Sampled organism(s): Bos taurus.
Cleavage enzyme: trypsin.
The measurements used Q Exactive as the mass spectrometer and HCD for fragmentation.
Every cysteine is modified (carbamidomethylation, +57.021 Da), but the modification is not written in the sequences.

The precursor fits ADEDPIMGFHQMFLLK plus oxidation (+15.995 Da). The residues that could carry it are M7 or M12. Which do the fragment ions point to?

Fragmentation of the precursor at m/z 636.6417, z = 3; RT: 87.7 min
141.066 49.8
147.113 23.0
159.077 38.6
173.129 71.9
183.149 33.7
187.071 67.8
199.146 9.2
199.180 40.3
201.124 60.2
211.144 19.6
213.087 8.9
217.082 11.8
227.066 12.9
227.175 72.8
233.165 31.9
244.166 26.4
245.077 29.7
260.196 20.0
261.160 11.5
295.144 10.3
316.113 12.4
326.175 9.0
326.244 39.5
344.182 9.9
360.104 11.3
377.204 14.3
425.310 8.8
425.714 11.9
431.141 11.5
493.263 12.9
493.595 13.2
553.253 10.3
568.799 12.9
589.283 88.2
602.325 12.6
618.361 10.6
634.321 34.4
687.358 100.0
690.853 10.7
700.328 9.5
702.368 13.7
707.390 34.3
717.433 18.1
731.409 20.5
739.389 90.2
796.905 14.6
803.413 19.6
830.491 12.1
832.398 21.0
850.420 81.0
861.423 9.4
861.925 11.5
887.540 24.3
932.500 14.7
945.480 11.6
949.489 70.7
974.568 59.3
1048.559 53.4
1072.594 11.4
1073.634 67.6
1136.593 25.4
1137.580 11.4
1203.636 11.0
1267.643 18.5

The site turns out to be M12: ADEDPIMGFHQM[Oxidation]FLLK. y9(2+) at 568.799, y7 at 932.500 and y9 at 1136.593 can be explained by M12 but not by M7.

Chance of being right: 0.99
Annotation:
147.113	y1
260.196	y2
932.500	y7
1136.593	y9
568.799	y9(2+)
1267.643	y10
634.321	y10(2+)
739.389	y12(2+)
796.905	y13(2+)
861.423	y14(2+)
187.071	b2
316.113	b3
431.141	b4
1072.594	y9-64
1203.636	y10-64
602.325	y10-64(2+)
707.390	y12-64(2+)
159.077	a2
360.104	internal-DED
861.925	y14(2+) iso1
Apparently also in the isolation window: LFTFHADICTLPDTEK, 3+, precursor 636.65. Ions: b2 261.160, y3 377.204, y5 589.283, y6 702.368, y7 803.413, b7 832.398, b8 945.480